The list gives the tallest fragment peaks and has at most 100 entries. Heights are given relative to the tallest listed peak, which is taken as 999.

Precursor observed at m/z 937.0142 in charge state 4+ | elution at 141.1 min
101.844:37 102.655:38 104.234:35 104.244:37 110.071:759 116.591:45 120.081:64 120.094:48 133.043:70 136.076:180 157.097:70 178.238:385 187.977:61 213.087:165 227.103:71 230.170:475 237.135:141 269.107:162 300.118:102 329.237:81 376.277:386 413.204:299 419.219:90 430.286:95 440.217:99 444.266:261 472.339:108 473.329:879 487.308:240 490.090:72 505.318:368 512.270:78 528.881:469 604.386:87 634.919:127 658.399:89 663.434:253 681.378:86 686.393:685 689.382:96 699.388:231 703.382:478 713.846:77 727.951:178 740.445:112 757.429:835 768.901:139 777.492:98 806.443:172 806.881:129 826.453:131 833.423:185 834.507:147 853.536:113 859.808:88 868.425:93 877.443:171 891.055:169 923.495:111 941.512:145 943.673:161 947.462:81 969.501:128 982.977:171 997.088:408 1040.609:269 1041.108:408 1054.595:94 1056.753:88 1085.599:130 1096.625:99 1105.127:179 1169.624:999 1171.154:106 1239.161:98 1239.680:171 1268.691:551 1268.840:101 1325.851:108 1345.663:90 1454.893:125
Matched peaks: 376.277 (y(1)), 473.329 (y(2)), 943.673 (y(4)), 472.339 (y(4)^2), 1056.753 (y(5)), 528.881 (y(5)^2), 1268.840 (y(7)), 634.919 (y(7)^2), 1325.851 (y(8)), 663.434 (y(8)^2), 1454.893 (y(9)), 727.951 (y(9)^2), 777.492 (y(10)^2), 834.507 (y(11)^2), 891.055 (y(12)^2), 997.088 (y(14)^2), 1040.609 (y(15)^2), 1105.127 (y(16)^2), 826.453 (y(18)^3), 329.237 (b(1)), 444.266 (b(2)), 686.393 (b(4)), 757.429 (b(5)), 941.512 (b(7)), 1054.595 (b(8)), 1169.624 (b(9)), 1268.691 (b(10)), 703.382 (b(11)^2), 768.901 (b(12)^2), 833.423 (b(13)^2), 982.977 (b(16)^2), 1096.625 (y(16)-NH3^2), 923.495 (b(7)-H2O), 658.399 (a(4)), 213.087 (internal PD), 237.135 (internal VH), 269.107 (internal HM), 300.118 (internal SPD), 413.204 (internal PSLD), 440.217 (internal PDIN), 512.270 (internal PSLDV), 110.071 (immonium H), 230.170 (intact tag), 1041.108 (y(15)^2+i)
Top hit: [TMT6plex]-VDLEAPSLDVHMESPDINVEGPDIK[TMT6plex]IPK[TMT6plex] (0.99)
Formula: C158[13C]12H277N36[15N]3O52S; Monoisotopic mass: 3744.0264 Da; Matched intensity: 74%; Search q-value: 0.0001; From protein: AHNAK nucleoprotein (AHNAK, A0ABI8ARF9); Location: 4858-4885; Neutral mass: 3744.028 Da; Order taken from the database: L3-E4, P6-S7, P15-D16, P22-D23, K25-I26

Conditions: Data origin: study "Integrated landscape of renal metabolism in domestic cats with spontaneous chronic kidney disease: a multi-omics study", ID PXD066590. Species of origin: Felis catus. Sample conditions: material: kidney medulla. Peptides were generated by digestion with trypsin. The experiment used Orbitrap Fusion Lumos as its mass spectrometer.